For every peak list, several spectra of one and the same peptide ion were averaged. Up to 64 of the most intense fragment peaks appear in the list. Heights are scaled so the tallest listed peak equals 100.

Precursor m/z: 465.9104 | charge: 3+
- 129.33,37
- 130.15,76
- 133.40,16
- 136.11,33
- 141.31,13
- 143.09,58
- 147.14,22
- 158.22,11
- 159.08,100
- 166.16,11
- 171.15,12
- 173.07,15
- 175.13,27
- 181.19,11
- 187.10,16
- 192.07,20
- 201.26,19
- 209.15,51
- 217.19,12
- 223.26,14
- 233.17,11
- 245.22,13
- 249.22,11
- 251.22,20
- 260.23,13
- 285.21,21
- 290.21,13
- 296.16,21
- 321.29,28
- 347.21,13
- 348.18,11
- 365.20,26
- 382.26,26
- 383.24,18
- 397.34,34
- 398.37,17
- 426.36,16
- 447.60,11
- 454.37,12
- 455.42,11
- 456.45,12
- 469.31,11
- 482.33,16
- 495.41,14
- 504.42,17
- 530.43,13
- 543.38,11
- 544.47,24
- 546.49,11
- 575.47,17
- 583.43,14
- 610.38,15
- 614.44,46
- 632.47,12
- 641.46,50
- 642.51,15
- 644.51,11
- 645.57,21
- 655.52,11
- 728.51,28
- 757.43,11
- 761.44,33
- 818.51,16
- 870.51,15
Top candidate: AHSSVWSPFHLK
P(correct): 99%
Modifications: none
Elemental formula: C66H94N18O16
Share of listed intensity explained: 38%
Order not shown by the fragments: A1-H2, S4-V5
Fragment annotation:
130.15: y1-NH3+
147.14: y1+
159.08: immonium W
181.19: a2+
209.15: b2+
260.23: y2+
296.16: b3+
321.29: y5++
365.20: b4-H2O+ or y6++
397.34: y3+
482.33: b5+
544.47: y4+
641.46: y5+
642.51: y5+ M+1
728.51: y6+

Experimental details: This one is from Zea mays. Ion dissociation was performed by HCD. Fragment m/z values are accurate only to about 0.5.